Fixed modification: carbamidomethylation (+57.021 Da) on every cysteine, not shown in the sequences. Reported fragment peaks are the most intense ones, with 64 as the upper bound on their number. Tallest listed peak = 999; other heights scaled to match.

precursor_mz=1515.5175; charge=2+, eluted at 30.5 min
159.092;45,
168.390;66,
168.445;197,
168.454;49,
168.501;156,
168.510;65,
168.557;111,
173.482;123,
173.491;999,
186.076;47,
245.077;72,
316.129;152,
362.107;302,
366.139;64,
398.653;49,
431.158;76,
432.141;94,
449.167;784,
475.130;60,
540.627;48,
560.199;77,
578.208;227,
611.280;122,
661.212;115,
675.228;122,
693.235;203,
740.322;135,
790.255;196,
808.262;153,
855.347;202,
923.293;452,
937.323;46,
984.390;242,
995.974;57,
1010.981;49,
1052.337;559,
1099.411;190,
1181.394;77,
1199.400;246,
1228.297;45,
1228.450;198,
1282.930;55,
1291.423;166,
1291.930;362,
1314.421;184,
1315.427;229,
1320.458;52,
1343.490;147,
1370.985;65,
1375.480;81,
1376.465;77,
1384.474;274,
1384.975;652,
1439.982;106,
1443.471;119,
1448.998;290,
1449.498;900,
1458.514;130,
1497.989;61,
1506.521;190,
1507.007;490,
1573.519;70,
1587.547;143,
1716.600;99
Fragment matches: 449.167: y3, 578.208: y4, 693.235: y5, 808.262: y6, 923.293: y7, 1052.337: y8, 1199.400: y9, 1314.421: y10, 1443.471: y11, 611.280: b6, 740.322: b7, 855.347: b8, 984.390: b9, 1099.411: b10, 1228.450: b11, 1343.490: b12, 1458.514: b13, 1587.547: b14, 1716.600: b15, 1291.423: b22^2, 1384.474: b23^2, 1448.998: b24^2, 245.077: y2-H2O, 431.158: y3-H2O, 560.199: y4-H2O, 675.228: y5-H2O, 790.255: y6-H2O, 1181.394: y9-H2O, 1375.480: b23-H2O^2, 1439.982: b24-H2O^2, 1506.521: prec-H2O^2, 1507.007: prec-NH3^2, 316.129: int EW, 475.130: int DEDD, 159.092: W immonium, 1291.930: b22^2+i, 1315.427: y10+i, 1384.975: b23^2+i, 1449.498: b24^2+i
Assignment: AIHSSDEDEDEDDEEDFEDDDEWED (99%)
Mods: none | Chemical formula: C121H160N28O64 | Precursor mass error: +2.6 ppm | Matched intensity: 75% | Bond coverage: 19 of 24 | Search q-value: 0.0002 | Source protein: Actin nucleation-promoting factor WASL (WASL, O00401) | Order taken from the database: A1-D6

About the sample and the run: The sample originates from Homo sapiens. The sample: strain: SH-SY5Y; material: conditioned culture medium (secretome); genotype: wild type; medium: serum-free RPMI. Cleaved with trypsin. The fragmentation method was HCD, and the measurements were made on Orbitrap Fusion.